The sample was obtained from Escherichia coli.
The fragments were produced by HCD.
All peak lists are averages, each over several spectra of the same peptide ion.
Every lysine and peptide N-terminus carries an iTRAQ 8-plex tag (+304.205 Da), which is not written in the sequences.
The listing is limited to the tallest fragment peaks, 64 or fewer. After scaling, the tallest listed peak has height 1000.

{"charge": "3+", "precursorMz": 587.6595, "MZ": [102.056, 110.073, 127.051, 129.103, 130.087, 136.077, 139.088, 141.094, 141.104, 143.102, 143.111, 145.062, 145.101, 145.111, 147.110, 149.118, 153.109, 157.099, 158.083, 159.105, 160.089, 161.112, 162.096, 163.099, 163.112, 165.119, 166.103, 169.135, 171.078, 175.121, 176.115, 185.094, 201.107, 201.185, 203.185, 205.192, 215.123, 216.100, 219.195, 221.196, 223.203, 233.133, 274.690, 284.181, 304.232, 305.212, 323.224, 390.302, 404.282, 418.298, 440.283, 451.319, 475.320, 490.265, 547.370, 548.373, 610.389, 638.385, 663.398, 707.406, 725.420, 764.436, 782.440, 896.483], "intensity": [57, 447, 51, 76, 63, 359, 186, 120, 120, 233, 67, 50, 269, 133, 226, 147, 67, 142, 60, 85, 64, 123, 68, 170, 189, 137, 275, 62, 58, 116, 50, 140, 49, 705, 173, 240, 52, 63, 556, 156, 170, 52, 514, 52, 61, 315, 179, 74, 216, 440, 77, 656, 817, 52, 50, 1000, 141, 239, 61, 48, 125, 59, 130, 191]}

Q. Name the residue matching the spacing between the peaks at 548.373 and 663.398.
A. Taking the difference yields 115.025, in agreement with aspartate (D), residue mass 115.027.

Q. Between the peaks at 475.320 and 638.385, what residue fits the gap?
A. That is a gap of 163.065, so it matches tyrosine (Y) (residue mass 163.063).

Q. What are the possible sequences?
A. LGYSGNTTDPK (confidence 99%)

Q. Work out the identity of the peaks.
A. 548.373: y2, 475.320: b2, 451.319: y1, 274.690: y2++, 418.298: b1, 136.077: imm(Y), 305.212: cleaved tag, 638.385: b3, 896.483: b6, 610.389: a3, 782.440: b5, 725.420: b4, 390.302: a1, 216.100: int. NT, 663.398: y3, 764.436: y4, 490.265: y6++, 127.051: int. SG-H2O, 145.062: int. SG, 707.406: b4-H2O

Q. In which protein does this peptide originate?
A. Spermidine/putrescine-binding periplasmic protein (potD, P0AFK9), residues 180 to 190.

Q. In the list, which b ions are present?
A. b1, b2, b3, b4, b5 and b6.

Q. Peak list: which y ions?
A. y1, y2, y3, y4 and y6.

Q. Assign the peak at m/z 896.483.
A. The signal at m/z 896.483 is annotated b6: the first 6 residues (LGYSGN), charge 1+.